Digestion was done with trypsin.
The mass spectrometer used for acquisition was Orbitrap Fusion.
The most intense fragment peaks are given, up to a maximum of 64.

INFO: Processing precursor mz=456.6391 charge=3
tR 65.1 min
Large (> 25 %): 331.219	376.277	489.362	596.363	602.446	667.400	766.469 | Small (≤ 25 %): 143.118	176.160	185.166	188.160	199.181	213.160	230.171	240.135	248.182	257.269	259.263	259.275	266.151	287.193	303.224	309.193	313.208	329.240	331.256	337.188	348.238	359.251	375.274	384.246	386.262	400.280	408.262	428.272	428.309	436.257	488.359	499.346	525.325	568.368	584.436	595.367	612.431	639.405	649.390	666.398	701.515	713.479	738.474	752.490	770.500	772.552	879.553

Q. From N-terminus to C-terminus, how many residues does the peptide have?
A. Residue count: 9.

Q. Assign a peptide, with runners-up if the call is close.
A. (tmt)-TPPAAVLLK(tmt)
Estimated confidence: near certain, 99%

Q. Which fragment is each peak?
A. 185.166 (VL-CO internal), 213.160 (VL internal), 230.171 (intact tag), 240.135 (PAA internal), 266.151 (PPA internal), 303.224 (a1), 331.219 (b1), 337.188 (PPAA internal), 359.251 (y1-NH3), 376.277 (y1), 400.280 (a2), 428.272 (b2), 436.257 (PPAAV internal), 489.362 (y2), 525.325 (b3), 568.368 (a4), 584.436 (y3-H2O), 596.363 (b4), 602.446 (y3), 639.405 (a5), 649.390 (b5-H2O), 667.400 (b5), 701.515 (y4), 738.474 (a6), 766.469 (b6), 772.552 (y5), 879.553 (b7)

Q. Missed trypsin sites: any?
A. No.